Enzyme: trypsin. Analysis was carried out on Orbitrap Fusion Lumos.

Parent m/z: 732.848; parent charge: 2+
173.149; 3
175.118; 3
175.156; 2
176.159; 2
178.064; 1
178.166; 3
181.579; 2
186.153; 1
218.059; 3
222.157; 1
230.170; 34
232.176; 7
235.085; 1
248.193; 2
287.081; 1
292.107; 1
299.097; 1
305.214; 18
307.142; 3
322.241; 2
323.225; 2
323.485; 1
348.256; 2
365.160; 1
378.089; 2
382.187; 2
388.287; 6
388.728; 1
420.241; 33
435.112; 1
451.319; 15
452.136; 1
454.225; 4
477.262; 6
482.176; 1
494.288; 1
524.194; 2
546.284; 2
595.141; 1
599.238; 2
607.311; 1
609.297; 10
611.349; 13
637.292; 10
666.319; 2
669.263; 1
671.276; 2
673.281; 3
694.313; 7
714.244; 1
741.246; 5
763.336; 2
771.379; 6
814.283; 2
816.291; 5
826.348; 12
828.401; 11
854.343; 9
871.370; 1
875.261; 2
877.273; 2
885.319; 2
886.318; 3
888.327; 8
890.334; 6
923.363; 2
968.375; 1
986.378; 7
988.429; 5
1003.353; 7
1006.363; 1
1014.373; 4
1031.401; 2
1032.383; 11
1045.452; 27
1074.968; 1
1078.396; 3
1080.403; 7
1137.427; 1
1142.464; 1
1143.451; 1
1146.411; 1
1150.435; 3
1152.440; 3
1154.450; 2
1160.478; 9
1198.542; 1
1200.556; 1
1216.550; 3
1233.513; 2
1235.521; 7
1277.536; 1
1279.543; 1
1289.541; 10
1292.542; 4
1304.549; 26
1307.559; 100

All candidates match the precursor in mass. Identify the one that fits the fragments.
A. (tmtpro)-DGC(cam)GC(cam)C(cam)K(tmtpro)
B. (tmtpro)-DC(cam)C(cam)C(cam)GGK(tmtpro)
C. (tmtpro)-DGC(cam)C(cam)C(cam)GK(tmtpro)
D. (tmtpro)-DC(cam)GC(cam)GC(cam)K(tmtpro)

The peptide is (tmtpro)-DGC(cam)GC(cam)C(cam)K(tmtpro) (A).

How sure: 0.99
Peak annotations: b_1 (420.241), y_6 (1045.452), cleaved tag (305.214), y_1 (451.319), y_2 (611.349), a_5 (826.348), y_4 (828.401), a_3 (609.297), b_3 (637.292), b_5 (854.343), a_6 (986.378), b_4 (694.313), b_2 (477.262), y_3 (771.379), y_5 (988.429), b_6 (1014.373), C(cam)GC(cam) internal (378.089), a_4 (666.319), GC(cam)GC(cam) internal (435.112)